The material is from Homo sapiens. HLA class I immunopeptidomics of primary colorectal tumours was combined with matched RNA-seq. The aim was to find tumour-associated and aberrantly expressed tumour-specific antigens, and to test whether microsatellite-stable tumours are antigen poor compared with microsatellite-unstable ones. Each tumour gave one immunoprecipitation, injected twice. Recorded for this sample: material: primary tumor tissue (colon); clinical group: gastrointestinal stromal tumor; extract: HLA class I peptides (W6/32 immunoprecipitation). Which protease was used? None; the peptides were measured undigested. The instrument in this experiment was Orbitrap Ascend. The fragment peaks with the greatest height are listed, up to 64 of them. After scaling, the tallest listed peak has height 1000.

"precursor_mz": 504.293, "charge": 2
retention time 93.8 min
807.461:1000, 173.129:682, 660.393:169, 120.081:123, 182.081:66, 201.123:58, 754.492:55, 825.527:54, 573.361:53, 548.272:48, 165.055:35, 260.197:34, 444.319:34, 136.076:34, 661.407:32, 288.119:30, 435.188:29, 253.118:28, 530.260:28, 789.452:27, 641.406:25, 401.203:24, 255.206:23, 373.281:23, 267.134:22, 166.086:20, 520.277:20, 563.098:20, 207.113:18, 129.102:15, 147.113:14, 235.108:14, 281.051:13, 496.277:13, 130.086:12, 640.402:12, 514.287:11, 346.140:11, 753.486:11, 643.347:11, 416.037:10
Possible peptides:
  SIFSEALLK - 0.99
Modified residues: none; Matched intensity: 80%; Neutral mass: 1006.571 Da; Residues the ladder does not order: S1-I2
Peak identities:
807.461,y7
173.129,a2
660.393,y6
120.081,F immonium
201.123,b2
573.361,y5
260.197,y2
444.319,y4
288.119,internal-SEA
435.188,internal-FSEA
789.452,y7-18
401.203,internal-SEAL
373.281,y3
207.113,internal-FS-28
129.102,y1-18
147.113,y1
235.108,internal-FS
130.086,y1-17